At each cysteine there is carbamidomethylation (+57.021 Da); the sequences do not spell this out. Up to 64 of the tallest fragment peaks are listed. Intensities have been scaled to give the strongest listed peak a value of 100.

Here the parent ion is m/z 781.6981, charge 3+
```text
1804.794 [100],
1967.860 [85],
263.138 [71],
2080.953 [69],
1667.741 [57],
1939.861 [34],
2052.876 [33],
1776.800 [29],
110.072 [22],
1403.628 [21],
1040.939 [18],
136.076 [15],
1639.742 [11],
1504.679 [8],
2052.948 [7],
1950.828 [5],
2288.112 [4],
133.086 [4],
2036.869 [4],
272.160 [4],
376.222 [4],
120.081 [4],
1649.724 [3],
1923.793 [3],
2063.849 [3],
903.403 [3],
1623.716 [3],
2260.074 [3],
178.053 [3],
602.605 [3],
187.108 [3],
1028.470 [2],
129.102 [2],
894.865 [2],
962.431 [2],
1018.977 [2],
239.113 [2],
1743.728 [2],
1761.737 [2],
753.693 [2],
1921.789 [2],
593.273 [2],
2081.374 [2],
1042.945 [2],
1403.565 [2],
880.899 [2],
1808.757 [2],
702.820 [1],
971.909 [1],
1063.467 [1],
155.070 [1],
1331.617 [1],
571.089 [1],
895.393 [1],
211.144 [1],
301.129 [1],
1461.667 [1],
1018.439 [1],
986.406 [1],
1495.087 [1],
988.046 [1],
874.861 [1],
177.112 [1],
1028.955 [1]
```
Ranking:
1. [Gln->pyro-Glu]-QDRFFTREPQDTYHYLPF | probable
Modified residues: cyclisation to pyroglutamate on the N-terminus; Molecular formula: C110H147N27O31; Explained intensity: 80%; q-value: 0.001; Taxon: Homo sapiens; Measured neutral mass: 2342.072 Da
What each peak is: 110.072 [imm. H]; 120.081 [imm. F]; 136.076 [imm. Y]; 211.144 [int. LP]; 263.138 [y2]; 301.129 [int. YH]; 376.222 [y3]; 1403.628 [b11]; 1504.679 [b12]; 1639.742 [a13]; 1649.724 [b13-H2O]; 1667.741 [b13]; 1776.800 [a14]; 1804.794 [b14]; 1939.861 [a15]; 1950.828 [b15-NH3]; 1967.860 [b15]; 2052.948 [a16]; 2080.953 [b16]

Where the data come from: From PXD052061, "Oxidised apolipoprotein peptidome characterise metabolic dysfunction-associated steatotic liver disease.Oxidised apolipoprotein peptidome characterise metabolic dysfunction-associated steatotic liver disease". Taxonomy: Homo sapiens. No protease was used to prepare these peptides. Spectrometer: Q Exactive.